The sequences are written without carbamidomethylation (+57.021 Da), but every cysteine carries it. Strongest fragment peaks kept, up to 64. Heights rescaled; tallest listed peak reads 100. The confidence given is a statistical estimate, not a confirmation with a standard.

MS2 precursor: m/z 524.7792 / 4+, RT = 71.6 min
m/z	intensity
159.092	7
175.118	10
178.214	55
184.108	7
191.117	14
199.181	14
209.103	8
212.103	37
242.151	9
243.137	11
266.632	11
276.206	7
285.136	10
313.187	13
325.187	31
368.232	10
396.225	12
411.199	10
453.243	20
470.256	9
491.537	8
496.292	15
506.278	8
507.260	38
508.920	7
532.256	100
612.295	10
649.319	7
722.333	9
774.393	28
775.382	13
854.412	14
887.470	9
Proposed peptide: AFEHLQQLELIK[GG]PMER (probable, 90%)
Formula: C93H150N26O27S; Matched intensity: 35%; From protein: Origin recognition complex subunit 4 (ORC4, O43929); Observed mass: 2095.088 Da; Stretches of unproven order: A1-F2, E3-Q7, L8-L10, P13-E15
Labelled peaks: 175.118: y1, 191.117: a2, 209.103: y3-H2O++, 266.632: y4++, 470.256: y14++++, 532.256: y4, 774.393: y5, 854.412: b7, 887.470: y6

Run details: The sample was prepared from Homo sapiens. Sample details: strain: HEK293T; material: cells; genotype: mysterin RING finger mutant (H4014N) overexpression; extract: K-ε-GG ubiquitin remnant peptide enrichment. Proteolytic enzyme: trypsin. Instrument and fragmentation method: Orbitrap Fusion Lumos, HCD.